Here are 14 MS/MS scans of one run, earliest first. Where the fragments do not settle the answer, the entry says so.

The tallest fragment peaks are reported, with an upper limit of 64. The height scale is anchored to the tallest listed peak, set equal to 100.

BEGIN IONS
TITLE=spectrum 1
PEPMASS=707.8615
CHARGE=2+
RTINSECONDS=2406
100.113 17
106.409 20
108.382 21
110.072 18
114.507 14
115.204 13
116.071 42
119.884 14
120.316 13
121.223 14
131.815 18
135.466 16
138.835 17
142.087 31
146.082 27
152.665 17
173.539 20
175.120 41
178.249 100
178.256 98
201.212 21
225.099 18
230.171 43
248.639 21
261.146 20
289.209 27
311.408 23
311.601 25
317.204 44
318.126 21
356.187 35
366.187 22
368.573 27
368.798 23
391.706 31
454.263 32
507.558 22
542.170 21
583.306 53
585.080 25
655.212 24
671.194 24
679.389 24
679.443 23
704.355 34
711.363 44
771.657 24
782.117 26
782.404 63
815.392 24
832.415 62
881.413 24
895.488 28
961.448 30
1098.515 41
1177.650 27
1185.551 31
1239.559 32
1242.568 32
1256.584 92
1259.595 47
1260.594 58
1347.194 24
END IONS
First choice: (tmt)-SHEQALGQC(cam)R, 0.99
Marked peaks: b5 = 782.404; y7 = 832.415; b3 = 583.306; b1 = 317.204; b4 = 711.363; cleaved tag = 230.171; y9 = 1098.515; y1 = 175.120; y6 = 704.355; b2 = 454.263; b5^2 = 391.706; y8 = 961.448; b6 = 895.488; a1 = 289.209; y7-17 = 815.392; y2-17 = 318.126; immonium H = 110.072

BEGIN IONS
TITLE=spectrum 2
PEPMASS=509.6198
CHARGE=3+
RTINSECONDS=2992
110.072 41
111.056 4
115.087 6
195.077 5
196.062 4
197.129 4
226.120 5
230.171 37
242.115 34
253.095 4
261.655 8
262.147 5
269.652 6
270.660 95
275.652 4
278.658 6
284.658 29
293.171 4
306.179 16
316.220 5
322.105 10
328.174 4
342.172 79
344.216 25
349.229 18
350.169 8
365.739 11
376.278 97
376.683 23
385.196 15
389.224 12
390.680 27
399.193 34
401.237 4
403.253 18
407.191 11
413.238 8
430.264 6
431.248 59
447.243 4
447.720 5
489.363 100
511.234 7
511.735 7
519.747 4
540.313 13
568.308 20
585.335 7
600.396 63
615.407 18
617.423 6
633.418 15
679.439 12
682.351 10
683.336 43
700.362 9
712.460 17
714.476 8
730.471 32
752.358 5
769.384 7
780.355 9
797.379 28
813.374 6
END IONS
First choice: (tmt)-NSHDNP(ox)QIK(tmt), 0.65
Marked peaks: y2 = 489.363; y1 = 376.278; b4^2 = 342.172; y3-17 = 600.396; b2 = 431.248; b4 = 683.336; immonium H = 110.072; cleaved tag = 230.171; b5^2 = 399.193; internal-P(ox)Q = 242.115; y4 = 730.471; b3^2 = 284.658; b5 = 797.379; b5-17^2 = 390.680; b1 = 344.216; b3 = 568.308; a2 = 403.253; y4-18 = 712.460; a3 = 540.313; y4^2 = 365.739; b5-17 = 780.355; b2-18 = 413.238; b7-17^2 iso1 = 511.735; b7-17^2 = 511.234; a5 = 769.384; y3 = 617.423; a1 = 316.220; b7^2 = 519.747; b3-18^2 = 275.652; internal-HD = 253.095

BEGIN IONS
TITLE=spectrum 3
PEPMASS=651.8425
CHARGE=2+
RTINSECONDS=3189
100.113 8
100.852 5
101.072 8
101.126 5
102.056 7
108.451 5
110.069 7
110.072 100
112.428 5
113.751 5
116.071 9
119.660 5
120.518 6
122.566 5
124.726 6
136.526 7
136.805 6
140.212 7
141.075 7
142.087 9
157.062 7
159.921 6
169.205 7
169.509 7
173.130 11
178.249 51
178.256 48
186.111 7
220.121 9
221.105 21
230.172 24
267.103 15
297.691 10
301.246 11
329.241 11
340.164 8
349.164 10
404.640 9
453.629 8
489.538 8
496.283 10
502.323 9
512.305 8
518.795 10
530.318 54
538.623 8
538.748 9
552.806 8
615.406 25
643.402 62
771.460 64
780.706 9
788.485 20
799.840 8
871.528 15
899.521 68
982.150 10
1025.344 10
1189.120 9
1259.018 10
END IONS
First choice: (tmt)-VNSIQQHM(ox)T, 0.98
Marked peaks: immonium H = 110.072; b6 = 899.521; b5 = 771.460; b4 = 643.402; b3 = 530.318; a4 = 615.406; cleaved tag = 230.172; y2 = 267.103; a6 = 871.528; a1 = 301.246; b1 = 329.241; b7^2 = 518.795; a3 = 502.323; y3-64 = 340.164; b3-18 = 512.305; immonium Q = 101.072; y1-18 = 102.056

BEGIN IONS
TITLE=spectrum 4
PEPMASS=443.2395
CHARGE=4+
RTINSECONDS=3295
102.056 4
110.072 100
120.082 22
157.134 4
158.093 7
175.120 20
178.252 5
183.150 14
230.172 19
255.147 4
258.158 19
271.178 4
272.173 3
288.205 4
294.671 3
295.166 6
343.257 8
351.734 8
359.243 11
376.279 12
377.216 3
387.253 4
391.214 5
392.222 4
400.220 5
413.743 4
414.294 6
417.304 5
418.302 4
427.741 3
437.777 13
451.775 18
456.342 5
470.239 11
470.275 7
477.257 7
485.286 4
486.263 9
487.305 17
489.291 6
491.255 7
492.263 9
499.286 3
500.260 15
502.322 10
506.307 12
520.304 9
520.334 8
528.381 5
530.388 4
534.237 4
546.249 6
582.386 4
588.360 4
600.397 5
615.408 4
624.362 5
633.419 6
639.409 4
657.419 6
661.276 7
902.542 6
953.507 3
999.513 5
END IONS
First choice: (tmt)-RNP(ox)GEAEFHQALR, 0.35
Marked peaks: immonium H = 110.072; immonium F = 120.082; y1 = 175.120; cleaved tag = 230.172; y4 = 487.305; b7^2 = 500.260; y3 = 359.243; y8^2 = 486.263; y8-18^2 = 477.257; b7-18^2 = 491.255; y1-17 = 158.093; y4-17 = 470.275; b5^2 = 400.220; b7 = 999.513; b5-18^2 = 391.214; y5 = 624.362; immonium E = 102.056; y2-17 = 271.178; y2 = 288.205; y8-18 = 953.507

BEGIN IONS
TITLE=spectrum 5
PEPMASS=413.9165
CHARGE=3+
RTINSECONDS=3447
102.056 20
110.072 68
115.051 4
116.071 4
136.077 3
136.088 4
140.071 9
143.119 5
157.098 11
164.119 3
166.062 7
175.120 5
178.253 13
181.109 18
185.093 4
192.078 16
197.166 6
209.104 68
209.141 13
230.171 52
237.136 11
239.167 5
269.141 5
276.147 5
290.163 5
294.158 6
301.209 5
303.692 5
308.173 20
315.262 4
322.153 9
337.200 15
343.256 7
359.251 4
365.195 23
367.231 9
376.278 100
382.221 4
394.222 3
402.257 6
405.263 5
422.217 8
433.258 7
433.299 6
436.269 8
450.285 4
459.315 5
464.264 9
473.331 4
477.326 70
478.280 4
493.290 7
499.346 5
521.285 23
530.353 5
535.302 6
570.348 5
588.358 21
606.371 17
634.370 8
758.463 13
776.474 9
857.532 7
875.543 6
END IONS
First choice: GVAHVGLETK(tmt), 0.98
Marked peaks: y1 = 376.278; y2 = 477.326; immonium H = 110.072; internal-AH = 209.104; cleaved tag = 230.171; b6 = 521.285; b4 = 365.195; y3-18 = 588.358; internal-VAH = 308.173; immonium E = 102.056; internal-AH-28 = 181.109; y3 = 606.371; a4 = 337.200; internal-HV-28 = 209.141; y5-18 = 758.463; internal-HV = 237.136; b2 = 157.098; b5 = 464.264; y5 = 776.474; a5 = 436.269; b7 = 634.370; y6-18 = 857.532; a6 = 493.290; internal-HVG = 294.158; y6 = 875.543; y2-18 = 459.315; y2^2 = 239.167; y3^2 = 303.692; y1-17 = 359.251

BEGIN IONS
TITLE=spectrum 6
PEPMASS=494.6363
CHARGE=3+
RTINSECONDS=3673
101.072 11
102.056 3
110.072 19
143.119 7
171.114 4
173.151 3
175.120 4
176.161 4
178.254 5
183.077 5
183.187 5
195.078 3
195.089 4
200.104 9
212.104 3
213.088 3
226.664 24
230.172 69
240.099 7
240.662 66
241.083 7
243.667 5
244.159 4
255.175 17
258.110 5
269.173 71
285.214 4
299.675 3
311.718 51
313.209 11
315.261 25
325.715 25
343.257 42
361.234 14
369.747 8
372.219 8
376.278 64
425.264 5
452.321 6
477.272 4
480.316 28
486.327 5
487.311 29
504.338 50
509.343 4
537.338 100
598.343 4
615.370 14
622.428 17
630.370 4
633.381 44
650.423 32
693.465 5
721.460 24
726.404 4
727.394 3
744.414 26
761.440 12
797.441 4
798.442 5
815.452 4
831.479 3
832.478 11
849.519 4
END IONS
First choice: (tmt)-IHGLAQEQK(tmt), 0.99
Marked peaks: b3 = 537.338; b3^2 = 269.173; cleaved tag = 230.172; b2^2 = 240.662; y1 = 376.278; y2 = 504.338; y3 = 633.381; b1 = 343.257; b4 = 650.423; y2-17 = 487.311; b2 = 480.316; y4-17 = 744.414; b4^2 = 325.715; a1 = 315.261; b5 = 721.460; immonium H = 110.072; a4 = 622.428; b5^2 = 361.234; y3-18 = 615.370; y4 = 761.440; immonium Q = 101.072; y5 = 832.478; internal-AQ = 200.104; y4-18^2 = 372.219; internal-GL-28 = 143.119; internal-QE-18 = 240.099; a2 = 452.321; y2-18 = 486.327; b6^2 = 425.264; a5 = 693.465; internal-QE = 258.110; a3 = 509.343; y2-17^2 = 244.159; b6 = 849.519; y5-17 = 815.452; internal-HG = 195.089; internal-GL = 171.114; immonium E = 102.056

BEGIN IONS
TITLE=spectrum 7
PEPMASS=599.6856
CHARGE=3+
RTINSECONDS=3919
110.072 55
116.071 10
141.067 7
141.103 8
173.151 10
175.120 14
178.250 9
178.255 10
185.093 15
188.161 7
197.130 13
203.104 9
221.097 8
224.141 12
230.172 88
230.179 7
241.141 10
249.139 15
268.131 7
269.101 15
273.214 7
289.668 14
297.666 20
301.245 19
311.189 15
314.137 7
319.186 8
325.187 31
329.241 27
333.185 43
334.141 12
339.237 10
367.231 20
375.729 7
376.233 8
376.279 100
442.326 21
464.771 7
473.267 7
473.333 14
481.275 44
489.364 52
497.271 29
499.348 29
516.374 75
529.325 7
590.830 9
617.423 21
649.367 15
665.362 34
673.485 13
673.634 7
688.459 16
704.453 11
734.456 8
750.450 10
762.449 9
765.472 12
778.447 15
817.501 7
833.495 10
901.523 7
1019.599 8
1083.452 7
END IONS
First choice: (tmt)-HNP(ox)AITTEAQIK(tmt), 0.70
Marked peaks: y1 = 376.279; cleaved tag = 230.172; immonium H = 110.072; y2 = 489.364; b2 = 481.275; b4^2 = 333.185; b4 = 665.362; y3 = 617.423; b3^2 = 297.666; b1 = 367.231; y4 = 688.459; b5 = 778.447; b2^2 = 241.141; a1 = 339.237; a5 = 750.450; y7 = 1019.599; y5 = 817.501; y6-17 = 901.523

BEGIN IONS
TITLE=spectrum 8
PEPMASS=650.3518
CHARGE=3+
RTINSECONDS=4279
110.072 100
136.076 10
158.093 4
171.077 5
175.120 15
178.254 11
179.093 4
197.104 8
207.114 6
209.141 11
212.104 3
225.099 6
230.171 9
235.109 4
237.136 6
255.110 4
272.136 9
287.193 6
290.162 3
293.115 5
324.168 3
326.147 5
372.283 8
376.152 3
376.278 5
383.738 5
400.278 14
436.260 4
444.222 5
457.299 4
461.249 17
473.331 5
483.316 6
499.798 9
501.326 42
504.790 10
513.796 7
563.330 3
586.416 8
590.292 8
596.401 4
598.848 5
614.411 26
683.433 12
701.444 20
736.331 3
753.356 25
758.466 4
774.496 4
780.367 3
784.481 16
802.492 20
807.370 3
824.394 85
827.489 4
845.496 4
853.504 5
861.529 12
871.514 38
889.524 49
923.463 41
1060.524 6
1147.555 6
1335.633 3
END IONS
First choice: (tmt)-GITISTSHVAYETANR, 0.75
Marked peaks: immonium H = 110.072; y7 = 824.394; b7 = 889.524; b3 = 501.326; y8 = 923.463; b7-18 = 871.514; b4 = 614.411; y6 = 753.356; b6 = 802.492; b5 = 701.444; y4 = 461.249; b6-18 = 784.481; y1 = 175.120; b2 = 400.278; b5-18 = 683.433; a7 = 861.529; internal-HV-28 = 209.141; b8-18^2 = 504.790; immonium Y = 136.076; cleaved tag = 230.171; y2-17 = 272.136; internal-SH-28 = 197.104; a4 = 586.416; y5 = 590.292; a2 = 372.283; b8^2 = 513.796; y10 = 1147.555; internal-SH = 225.099; internal-AY-28 = 207.114; b3-18 = 483.316; y9 = 1060.524; internal-HV = 237.136; b1 = 287.193; y4-17 = 444.222; b10^2 = 598.848; internal-YE = 293.115; internal-TSH = 326.147; a3 = 473.331; a6 = 774.496; internal-AY = 235.109; y1-17 = 158.093; b4-18 = 596.401; y12 = 1335.633; y7-17 = 807.370; b9^2 = 563.330; internal-SHV = 324.168; y6-17 = 736.331

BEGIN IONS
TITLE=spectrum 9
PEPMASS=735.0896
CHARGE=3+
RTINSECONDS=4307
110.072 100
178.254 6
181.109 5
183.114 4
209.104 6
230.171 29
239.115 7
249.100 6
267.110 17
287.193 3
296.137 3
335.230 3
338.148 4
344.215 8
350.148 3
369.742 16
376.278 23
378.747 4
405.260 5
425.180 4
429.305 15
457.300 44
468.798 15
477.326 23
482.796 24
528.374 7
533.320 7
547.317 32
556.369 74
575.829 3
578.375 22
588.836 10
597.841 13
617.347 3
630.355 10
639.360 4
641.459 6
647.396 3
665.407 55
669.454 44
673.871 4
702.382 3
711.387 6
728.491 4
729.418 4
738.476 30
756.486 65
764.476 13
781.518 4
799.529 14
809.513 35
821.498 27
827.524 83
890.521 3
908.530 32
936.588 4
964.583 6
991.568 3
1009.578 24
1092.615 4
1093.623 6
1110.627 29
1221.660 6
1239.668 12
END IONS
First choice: (tmt)-GGIVISAHETTSGVSTTK(tmt), 0.99
Marked peaks: immonium H = 110.072; b7 = 827.524; b4 = 556.369; b6 = 756.486; y4 = 665.407; b5 = 669.454; b3 = 457.300; b7-18 = 809.513; y7 = 908.530; b9^2 = 547.317; b6-18 = 738.476; y9 = 1110.627; cleaved tag = 230.171; y6 = 821.498; b8^2 = 482.796; y8 = 1009.578; y1 = 376.278; y2 = 477.326; y3 = 578.375; internal-HE = 267.110; a3 = 429.305; a7 = 799.529; y5 = 764.476; b10^2 = 597.841; y10 = 1239.668; b10-18^2 = 588.836; b2 = 344.215; internal-HE-28 = 239.115; a4 = 528.374; a5 = 641.459; b8 = 964.583; b13-18^2 = 711.387; internal-HE-18 = 249.100; internal-AH = 209.104; b9 = 1093.623; y10-18 = 1221.660; internal-AH-28 = 181.109; prec-17^3 = 729.418; a8 = 936.588; b11-18^2 = 639.360; y9-18 = 1092.615; internal-SAHE = 425.180; a6 = 728.491; internal-AHE = 338.148; internal-SAH = 296.137; y4-18 = 647.396; y7-18 = 890.521; y8-18 = 991.568; b1 = 287.193

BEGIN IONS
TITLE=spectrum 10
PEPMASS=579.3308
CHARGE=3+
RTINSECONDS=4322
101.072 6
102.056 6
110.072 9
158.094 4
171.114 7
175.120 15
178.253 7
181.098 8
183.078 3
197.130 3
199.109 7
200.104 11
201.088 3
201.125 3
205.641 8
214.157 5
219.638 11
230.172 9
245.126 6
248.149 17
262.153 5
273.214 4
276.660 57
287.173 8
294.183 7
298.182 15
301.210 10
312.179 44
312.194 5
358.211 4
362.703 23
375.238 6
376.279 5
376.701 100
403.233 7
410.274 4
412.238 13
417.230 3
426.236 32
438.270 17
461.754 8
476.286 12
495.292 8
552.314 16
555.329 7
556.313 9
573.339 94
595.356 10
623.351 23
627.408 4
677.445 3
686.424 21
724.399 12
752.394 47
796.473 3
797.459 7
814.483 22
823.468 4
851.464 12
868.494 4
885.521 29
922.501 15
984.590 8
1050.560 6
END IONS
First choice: (tmt)-AHGGAEVAQLPTLSR, 0.99
Marked peaks: b6^2 = 376.701; y5 = 573.339; b4^2 = 276.660; b6 = 752.394; b5^2 = 312.179; b7^2 = 426.236; y8 = 885.521; b5 = 623.351; y7 = 814.483; y6 = 686.424; b3^2 = 248.149; b2 = 438.270; b4 = 552.314; y1 = 175.120; b8 = 922.501; y4 = 476.286; b7 = 851.464; a6 = 724.399; internal-AQ = 200.104; b2^2 = 219.638; b1 = 301.210; a5 = 595.356; y5-17 = 556.313; cleaved tag = 230.172; immonium H = 110.072; b8^2 = 461.754; internal-PT-18 = 181.098; b3 = 495.292; y5^2 = 287.173; y9 = 984.590; internal-PT = 199.109; y7-17 = 797.459; internal-LPT-18 = 294.183; y5-18 = 555.329; internal-VA = 171.114; y2-17 = 245.126; y3 = 375.238; immonium E = 102.056; b9 = 1050.560; immonium Q = 101.072; internal-LPT = 312.194; y2 = 262.153; a2 = 410.274; y3-17 = 358.211; a7 = 823.468; y1-17 = 158.094; a1 = 273.214; y8-17 = 868.494; internal-AE = 201.088; b7-18^2 = 417.230; internal-LS = 201.125; internal-AE-18 = 183.078; y7-18 = 796.473

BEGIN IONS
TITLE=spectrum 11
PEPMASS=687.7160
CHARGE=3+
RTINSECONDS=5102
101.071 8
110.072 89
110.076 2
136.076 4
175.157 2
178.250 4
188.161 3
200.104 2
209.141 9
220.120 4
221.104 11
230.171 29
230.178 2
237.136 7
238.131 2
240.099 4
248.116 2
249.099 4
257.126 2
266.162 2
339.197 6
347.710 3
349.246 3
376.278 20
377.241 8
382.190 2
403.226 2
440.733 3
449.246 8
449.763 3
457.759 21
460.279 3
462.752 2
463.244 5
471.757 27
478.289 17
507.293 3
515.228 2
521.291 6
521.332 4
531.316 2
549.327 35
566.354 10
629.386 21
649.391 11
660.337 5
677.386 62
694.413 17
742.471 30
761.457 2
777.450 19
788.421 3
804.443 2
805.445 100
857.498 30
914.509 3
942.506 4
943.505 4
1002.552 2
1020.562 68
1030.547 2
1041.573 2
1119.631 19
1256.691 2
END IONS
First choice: (tmt)-FTAQQHVYDIN(-nh3)GVK(tmt), 0.70
Marked peaks: b5 = 805.445; immonium H = 110.072; y7 = 1020.562; b4 = 677.386; b3 = 549.327; y5 = 742.471; y6 = 857.498; cleaved tag = 230.171; b6^2 = 471.757; y4 = 629.386; y1 = 376.278; a5 = 777.450; y8 = 1119.631; b2 = 478.289; a4 = 649.391; internal-HV-28 = 209.141; b1 = 377.241; immonium Q = 101.071; internal-HV = 237.136; b7^2 = 521.291; b6-17^2 = 463.244; b9^2 = 660.337; b6 iso1 = 943.505; b6 = 942.506; a3 = 521.332; immonium Y = 136.076; a1 = 349.246; b2-18 = 460.279; b5-17 = 788.421; a6 = 914.509; y9 = 1256.691; b6-18^2 = 462.752; internal-HVYD = 515.228; b3-18 = 531.316; y7-18 = 1002.552; internal-QQ = 257.126; internal-AQ = 200.104; b7 = 1041.573

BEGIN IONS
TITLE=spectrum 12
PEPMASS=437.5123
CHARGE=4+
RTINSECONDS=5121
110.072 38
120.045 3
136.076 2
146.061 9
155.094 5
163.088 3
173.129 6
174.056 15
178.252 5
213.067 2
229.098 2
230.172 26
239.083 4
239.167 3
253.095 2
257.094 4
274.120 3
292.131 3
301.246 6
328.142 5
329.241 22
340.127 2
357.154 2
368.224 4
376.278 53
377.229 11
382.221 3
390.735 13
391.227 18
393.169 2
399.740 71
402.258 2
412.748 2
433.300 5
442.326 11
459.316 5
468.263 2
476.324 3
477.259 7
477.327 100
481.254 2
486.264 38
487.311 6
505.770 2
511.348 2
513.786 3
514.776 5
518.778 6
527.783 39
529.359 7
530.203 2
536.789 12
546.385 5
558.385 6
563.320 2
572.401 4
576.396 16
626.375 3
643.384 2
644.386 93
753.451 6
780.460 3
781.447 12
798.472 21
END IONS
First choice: (tmt)-VLSDHW(kyn)TVVTK(tmt), 0.90
Marked peaks: y2 = 477.327; b4 = 644.386; y1 = 376.278; b7-18^2 = 527.783; b6^2 = 486.264; immonium H = 110.072; cleaved tag = 230.172; b1 = 329.241; b5^2 = 391.227; y3 = 576.396; b7^2 = 536.789; b5 = 781.447; b2 = 442.326; b6-18^2 = 477.259; b3 = 529.359; a1 = 301.246; y3-18 = 558.385; a5 = 753.451; internal-HW(kyn) = 328.142; y2-18 = 459.316; internal-W(kyn)T = 292.131; b5-18^2 = 382.221; b4-18 = 626.375; y2^2 = 239.167; internal-W(kyn)T-18 = 274.120; internal-DH = 253.095; b3-18 = 511.348; internal-SDH = 340.127; internal-SDHW(kyn) = 530.203

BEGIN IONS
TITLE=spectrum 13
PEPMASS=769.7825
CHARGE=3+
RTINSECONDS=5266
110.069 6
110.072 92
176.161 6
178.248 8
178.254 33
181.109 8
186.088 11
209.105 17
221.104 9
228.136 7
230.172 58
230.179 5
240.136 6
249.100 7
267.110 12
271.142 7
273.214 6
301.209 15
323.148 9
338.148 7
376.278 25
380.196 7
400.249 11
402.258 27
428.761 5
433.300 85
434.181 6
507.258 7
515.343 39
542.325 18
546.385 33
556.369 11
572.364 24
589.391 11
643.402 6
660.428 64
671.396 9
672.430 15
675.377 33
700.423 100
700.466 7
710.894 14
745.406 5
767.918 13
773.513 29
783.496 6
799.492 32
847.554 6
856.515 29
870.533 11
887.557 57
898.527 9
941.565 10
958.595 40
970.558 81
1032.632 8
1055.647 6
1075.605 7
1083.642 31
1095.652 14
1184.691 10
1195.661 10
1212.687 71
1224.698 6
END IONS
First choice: (tmt)-ATIGQVGNLEHANINIGK(tmt), 0.75
Marked peaks: b5 = 700.423; immonium H = 110.072; y2 = 433.300; b8 = 970.558; b10 = 1212.687; y4 = 660.428; cleaved tag = 230.172; y6 = 887.557; y7 = 958.595; b3 = 515.343; b11^2 = 675.377; y3 = 546.385; b6 = 799.492; b9 = 1083.642; y5 = 773.513; b7 = 856.515; b2 = 402.258; y1 = 376.278; b4 = 572.364; internal-HA = 209.105; a5 = 672.430; b1 = 301.209; y8 = 1095.652; b12^2 = 710.894; b13^2 = 767.918; internal-EH = 267.110; internal-GQ = 186.088; y6-17 = 870.533; a10 = 1184.691; b10-17 = 1195.661; y7-17 = 941.565; internal-HAN = 323.148; internal-HA-28 = 181.109; internal-QV = 228.136; internal-EHA = 338.148; internal-VGN = 271.142; internal-LEH = 380.196; internal-EH-18 = 249.100; a1 = 273.214; a9 = 1055.647; y4-17 = 643.402; y9 = 1224.698

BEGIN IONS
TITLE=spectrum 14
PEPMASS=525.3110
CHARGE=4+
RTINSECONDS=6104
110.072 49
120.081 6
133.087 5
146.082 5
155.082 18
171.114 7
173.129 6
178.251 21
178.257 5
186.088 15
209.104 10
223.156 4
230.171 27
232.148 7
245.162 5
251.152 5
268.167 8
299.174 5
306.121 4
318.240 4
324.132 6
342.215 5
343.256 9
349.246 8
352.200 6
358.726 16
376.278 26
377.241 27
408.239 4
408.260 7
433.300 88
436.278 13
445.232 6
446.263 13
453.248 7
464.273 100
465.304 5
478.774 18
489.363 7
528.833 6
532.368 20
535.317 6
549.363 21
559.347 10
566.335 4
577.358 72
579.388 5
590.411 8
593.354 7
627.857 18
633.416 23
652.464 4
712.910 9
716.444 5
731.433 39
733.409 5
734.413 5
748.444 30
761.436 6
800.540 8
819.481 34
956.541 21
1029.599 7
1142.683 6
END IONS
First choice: (tmt)-FSLPGLGQIHADTVGK(tmt), 0.99
Marked peaks: b2 = 464.273; y2 = 433.300; b3 = 577.358; immonium H = 110.072; b5 = 731.433; y6 = 819.481; y5 = 748.444; b1 = 377.241; cleaved tag = 230.171; y1 = 376.278; y4 = 633.416; y7 = 956.541; a3 = 549.363; y3 = 532.368; y10^2 = 627.857; y7^2 = 478.774; internal-PG = 155.082; internal-GQ = 186.088; a2 = 436.278; b2-18 = 446.263; b3-18 = 559.347; internal-HA = 209.104; y12^2 = 712.910; internal-LPG = 268.167; a1 = 349.246; internal-PGLGQ = 453.248; b8 = 1029.599; internal-GL = 171.114; immonium F = 120.081; internal-HAD = 324.132; b9 = 1142.683; y13^2 = 761.436; y8^2 = 535.317; internal-IH = 251.152; internal-LGQ = 299.174; b12^2 = 733.409; internal-PGLGQI = 566.335; internal-IH-28 = 223.156

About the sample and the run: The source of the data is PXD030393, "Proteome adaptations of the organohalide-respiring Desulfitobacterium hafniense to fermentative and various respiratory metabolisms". Organism of origin: Desulfitobacterium hafniense DCB-2. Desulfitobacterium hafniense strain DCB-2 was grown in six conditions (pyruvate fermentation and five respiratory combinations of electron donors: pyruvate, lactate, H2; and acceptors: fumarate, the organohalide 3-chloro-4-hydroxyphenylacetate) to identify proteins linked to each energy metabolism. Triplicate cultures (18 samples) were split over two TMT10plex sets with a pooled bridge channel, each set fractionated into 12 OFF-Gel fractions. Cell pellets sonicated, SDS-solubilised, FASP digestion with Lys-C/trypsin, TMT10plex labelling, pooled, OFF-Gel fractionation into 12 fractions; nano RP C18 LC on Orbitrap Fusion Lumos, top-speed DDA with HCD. Sample conditions: strain: DCB-2; material: cells; extract: OFF-Gel peptide fraction; fraction: 09. Digestion protease: trypsin. Measured on Orbitrap Fusion Lumos (HCD).